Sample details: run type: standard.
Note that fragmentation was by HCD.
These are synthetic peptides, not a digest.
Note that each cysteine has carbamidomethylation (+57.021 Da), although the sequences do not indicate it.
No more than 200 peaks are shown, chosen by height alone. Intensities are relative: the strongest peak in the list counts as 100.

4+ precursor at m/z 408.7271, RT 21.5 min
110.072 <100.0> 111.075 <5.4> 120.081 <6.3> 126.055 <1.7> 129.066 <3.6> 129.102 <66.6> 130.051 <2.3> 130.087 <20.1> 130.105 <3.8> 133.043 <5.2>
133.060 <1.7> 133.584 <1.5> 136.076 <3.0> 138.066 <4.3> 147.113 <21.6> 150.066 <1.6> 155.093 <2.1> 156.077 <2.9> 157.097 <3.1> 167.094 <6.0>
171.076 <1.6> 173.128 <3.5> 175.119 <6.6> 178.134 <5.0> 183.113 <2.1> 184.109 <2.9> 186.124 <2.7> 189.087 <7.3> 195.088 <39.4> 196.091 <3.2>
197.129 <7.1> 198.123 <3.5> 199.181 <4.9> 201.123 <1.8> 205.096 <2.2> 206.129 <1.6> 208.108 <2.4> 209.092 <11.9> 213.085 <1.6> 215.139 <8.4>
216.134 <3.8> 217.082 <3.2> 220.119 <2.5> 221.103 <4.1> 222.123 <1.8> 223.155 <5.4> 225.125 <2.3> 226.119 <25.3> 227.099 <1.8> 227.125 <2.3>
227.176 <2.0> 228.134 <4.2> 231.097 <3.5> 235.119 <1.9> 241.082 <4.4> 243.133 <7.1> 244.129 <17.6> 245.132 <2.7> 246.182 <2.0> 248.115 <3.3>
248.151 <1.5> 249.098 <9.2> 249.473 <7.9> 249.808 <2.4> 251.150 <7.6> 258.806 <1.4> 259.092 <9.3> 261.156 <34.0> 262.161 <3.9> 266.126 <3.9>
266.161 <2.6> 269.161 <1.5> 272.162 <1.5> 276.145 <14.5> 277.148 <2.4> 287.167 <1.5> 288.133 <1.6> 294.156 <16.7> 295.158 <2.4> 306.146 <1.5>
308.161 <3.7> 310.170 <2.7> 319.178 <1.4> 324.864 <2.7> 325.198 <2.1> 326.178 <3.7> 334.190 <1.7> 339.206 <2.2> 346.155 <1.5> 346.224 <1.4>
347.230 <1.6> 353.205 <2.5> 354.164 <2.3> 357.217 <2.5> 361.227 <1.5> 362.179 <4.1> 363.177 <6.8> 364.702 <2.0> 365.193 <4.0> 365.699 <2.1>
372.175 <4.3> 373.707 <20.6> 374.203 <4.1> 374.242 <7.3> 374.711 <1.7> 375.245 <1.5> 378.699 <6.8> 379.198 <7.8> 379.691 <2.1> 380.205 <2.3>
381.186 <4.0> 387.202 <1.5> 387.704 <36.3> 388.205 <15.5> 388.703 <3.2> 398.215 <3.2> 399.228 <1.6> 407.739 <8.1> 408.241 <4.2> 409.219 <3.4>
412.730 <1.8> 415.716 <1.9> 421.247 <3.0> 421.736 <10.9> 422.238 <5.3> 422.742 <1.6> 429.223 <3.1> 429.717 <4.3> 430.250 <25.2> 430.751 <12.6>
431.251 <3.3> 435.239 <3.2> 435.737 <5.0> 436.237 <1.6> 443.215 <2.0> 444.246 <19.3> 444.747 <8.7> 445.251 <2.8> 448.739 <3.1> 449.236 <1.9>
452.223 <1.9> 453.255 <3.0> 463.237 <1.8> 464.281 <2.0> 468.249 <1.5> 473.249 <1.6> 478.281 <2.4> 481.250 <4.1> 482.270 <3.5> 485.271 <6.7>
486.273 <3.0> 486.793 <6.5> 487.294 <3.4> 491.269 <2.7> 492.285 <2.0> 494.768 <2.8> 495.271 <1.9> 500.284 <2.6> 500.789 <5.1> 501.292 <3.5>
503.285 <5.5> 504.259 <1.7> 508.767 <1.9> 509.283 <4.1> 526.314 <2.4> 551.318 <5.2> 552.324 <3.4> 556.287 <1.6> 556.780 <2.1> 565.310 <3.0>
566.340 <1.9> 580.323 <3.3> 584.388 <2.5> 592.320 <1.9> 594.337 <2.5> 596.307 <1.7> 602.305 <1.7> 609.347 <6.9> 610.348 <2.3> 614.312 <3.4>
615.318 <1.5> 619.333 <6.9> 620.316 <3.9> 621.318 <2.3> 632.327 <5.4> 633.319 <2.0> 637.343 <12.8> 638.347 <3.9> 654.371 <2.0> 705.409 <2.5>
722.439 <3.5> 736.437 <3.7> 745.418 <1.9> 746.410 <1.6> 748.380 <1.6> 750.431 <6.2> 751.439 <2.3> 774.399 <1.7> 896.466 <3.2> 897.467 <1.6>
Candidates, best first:
1. HGVSKQHLLEEINK	very high
Modifications: none
Monoisotopic mass: 1630.8791 Da
Intensity explained: 59%
Bonds covered: 12 of 13
Measured neutral mass: 1630.879 Da
Order not shown by the fragments: H1-G2
Assigned peaks:
110.072,imm. H
111.075,imm. H isotope
129.102,y1-18
130.087,y1-17
130.105,y1-18 isotope
147.113,y1
157.097,int GV
167.094,a2
195.088,b2
196.091,b2 isotope
198.123,int SK-18
199.181,int LL-28
215.139,int LE-28
216.134,int SK
223.155,int HL-28
225.125,int LE-18
227.176,int LL
228.134,int IN
231.097,int EE-28
241.082,int EE-18
243.133,int LE
244.129,y2-17
245.132,y2-17 isotope
251.150,int HL
258.806,b7^3+
259.092,int EE
261.156,y2
262.161,y2 isotope
266.126,int QH
266.161,a3
276.145,b3-18
277.148,b3-18 isotope
294.156,b3
295.158,b3 isotope
310.170,b6-18^2+
319.178,b6^2+
354.164,int LEE-18
357.217,y3-17
363.177,b4-18
372.175,int LEE
374.242,y3
375.245,y3 isotope
378.699,b7-18^2+
381.186,b4
387.704,b7^2+
388.205,b7^2+ isotope
388.703,b7^2+ 2nd isotope
435.239,b8-18^2+
435.737,b8-17^2+
436.237,b8-17^2+ isotope
444.246,b8^2+
444.747,b8^2+ isotope
445.251,b8^2+ 2nd isotope
481.250,int SKQH
485.271,y4-18
486.273,y4-18 isotope
491.269,b5-18
500.789,b9^2+
501.292,b9^2+ isotope
503.285,y4
509.283,b5
565.310,b10^2+
609.347,a6
610.348,a6 isotope
614.312,y5-18
615.318,y5-18 isotope
619.333,b6-18
620.316,b6-17
621.318,b6-17 isotope
632.327,y5
637.343,b6
638.347,b6 isotope
746.410,a7
774.399,b7